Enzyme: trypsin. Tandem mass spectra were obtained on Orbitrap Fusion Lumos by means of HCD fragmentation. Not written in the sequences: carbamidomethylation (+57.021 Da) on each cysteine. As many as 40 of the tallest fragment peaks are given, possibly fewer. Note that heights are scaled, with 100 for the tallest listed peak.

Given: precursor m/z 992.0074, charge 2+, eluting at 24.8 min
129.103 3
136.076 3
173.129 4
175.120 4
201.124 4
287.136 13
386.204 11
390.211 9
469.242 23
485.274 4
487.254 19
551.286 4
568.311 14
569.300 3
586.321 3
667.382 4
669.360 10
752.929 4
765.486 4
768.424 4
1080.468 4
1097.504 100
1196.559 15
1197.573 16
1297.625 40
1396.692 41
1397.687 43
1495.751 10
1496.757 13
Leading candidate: TVTNAVVTVPAYFNDSQR via the M+1 peak (fairly confident)
Intensity explained: 86%
Bond coverage: 7 of 17
Neutral mass: 1982.000 Da (M+1 peak)
Stretches of unproven order: T1-V2, T3-A5, T8-V9, P10-D15, S16-Q17
Annotated peaks: 1097.50 -> y9 | 1397.69 -> y12 M+1 | 1396.69 -> y12 | 1297.63 -> y11 | 469.24 -> b5-H2O | 487.25 -> b5 | 568.31 -> b6-H2O | 287.14 -> internal-TNA | 1496.76 -> y13 M+1 | 386.20 -> internal-VTNA | 1495.75 -> y13 | 390.21 -> y3 | 175.12 -> y1 | 768.42 -> b8-H2O | 201.12 -> b2 | 1080.47 -> y9-NH3 | 667.38 -> b7-H2O | 173.13 -> a2 | 586.32 -> b6 | 569.30 -> b6-NH3 | 136.08 -> imm(Y)